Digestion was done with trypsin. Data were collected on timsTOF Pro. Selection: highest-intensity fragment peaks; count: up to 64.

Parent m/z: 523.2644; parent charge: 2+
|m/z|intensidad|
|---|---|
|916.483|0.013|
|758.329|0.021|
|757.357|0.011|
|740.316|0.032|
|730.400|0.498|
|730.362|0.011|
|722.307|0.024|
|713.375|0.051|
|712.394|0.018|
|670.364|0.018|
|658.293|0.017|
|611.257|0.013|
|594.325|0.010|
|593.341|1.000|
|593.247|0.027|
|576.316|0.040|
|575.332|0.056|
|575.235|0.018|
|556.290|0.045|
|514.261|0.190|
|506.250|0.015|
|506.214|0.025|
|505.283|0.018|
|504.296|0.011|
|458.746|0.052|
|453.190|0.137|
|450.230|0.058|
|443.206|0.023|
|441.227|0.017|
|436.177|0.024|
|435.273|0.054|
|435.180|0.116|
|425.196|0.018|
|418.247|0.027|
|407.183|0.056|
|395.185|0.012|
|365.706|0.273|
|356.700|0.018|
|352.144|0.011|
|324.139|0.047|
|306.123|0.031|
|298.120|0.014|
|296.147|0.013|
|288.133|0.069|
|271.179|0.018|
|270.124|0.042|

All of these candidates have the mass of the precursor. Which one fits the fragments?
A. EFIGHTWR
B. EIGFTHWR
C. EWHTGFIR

C.

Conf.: 99%
Matched peaks: 271.179 y2-NH3, 288.133 a2, 298.120 b2-H2O, 356.700 y6-H2O^2, 365.706 y6^2, 418.247 y3-NH3, 425.196 a3, 435.180 b3-H2O, 435.273 y3, 443.206 int HTGF, 450.230 y7-NH3^2, 453.190 b3, 458.746 y7^2, 514.261 prec-H2O^2, 575.332 y5-H2O, 576.316 y5-NH3, 593.247 b5-H2O, 593.341 y5, 611.257 b5, 712.394 y6-H2O, 713.375 y6-NH3, 730.400 y6, 740.316 b6-H2O, 758.329 b6, 916.483 y7